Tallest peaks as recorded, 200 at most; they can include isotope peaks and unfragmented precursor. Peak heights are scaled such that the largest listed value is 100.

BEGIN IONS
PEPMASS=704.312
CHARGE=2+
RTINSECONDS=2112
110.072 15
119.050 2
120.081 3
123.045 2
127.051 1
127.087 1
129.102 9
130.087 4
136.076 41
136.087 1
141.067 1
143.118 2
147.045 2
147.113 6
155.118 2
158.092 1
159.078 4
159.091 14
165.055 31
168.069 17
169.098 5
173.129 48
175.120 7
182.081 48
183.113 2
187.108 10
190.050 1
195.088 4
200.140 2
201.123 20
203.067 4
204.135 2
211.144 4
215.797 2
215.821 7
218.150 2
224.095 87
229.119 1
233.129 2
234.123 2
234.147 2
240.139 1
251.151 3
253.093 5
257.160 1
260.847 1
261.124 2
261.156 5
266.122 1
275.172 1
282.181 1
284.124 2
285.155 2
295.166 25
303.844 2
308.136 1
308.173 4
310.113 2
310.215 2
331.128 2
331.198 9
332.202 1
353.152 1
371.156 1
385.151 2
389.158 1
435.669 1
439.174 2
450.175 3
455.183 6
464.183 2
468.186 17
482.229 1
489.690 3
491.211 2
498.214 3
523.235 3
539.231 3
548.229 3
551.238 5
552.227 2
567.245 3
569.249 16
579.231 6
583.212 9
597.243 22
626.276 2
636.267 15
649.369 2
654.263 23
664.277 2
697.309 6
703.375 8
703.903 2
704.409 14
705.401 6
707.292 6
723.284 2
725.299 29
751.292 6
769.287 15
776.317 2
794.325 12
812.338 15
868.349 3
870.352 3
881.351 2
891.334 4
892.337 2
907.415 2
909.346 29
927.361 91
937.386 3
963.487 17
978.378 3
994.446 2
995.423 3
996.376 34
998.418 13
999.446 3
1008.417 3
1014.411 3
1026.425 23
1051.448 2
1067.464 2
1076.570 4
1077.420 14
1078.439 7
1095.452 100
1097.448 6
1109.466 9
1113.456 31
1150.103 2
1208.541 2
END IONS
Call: GTWDHGASDVSLY
Confidence: secure
Mods: none | Intensity explained: 56% | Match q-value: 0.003 | Protein's organism: Mus musculus | Peptide ends: one end was not made by the enzyme | Residues whose order the peaks leave open: G1-T2, W3-H5
Annotation:
- 110.072: H immonium
- 136.076: Y immonium
- 141.067: b2-H2O
- 159.078: b2
- 159.091: W immonium
- 169.098: internal VS-H2O
- 173.129: internal SL-CO
- 182.081: y1
- 183.113: internal SL-H2O
- 187.108: internal VS
- 195.088: internal HG
- 201.123: internal SL
- 203.067: internal SD
- 253.093: internal DH
- 295.166: y2
- 310.113: internal DHG
- 331.128: internal GASD
- 439.174: internal WDH
- 455.183: b9-H2O^2
- 464.183: b9^2
- 523.235: y10-H2O^2
- 548.229: b11-H2O^2
- 569.249: a5
- 579.231: b5-H2O
- 597.243: b5
- 654.263: b6
- 697.309: a7
- 707.292: b7-H2O
- 725.299: b7
- 794.325: b8-H2O
- 812.338: b8
- 909.346: b9-H2O
- 927.361: b9
- 1008.417: b10-H2O
- 1026.425: b10
- 1095.452: b11-H2O
- 1113.456: b11
- 1208.541: b12-H2O

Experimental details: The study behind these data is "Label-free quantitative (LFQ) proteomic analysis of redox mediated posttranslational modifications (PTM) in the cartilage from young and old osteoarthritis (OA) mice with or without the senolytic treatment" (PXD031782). Sample species: Mus musculus. Cartilage digested with hyaluronidase and collagenase, sequential 1 M NaCl then guanidine HCl extraction, SDS-PAGE and trypsin digestion; label-free LC-MS/MS on Q Exactive HF with open search for oxidative PTMs. Proteins were cut into peptides with trypsin. The instrument in this experiment was Q Exactive HF.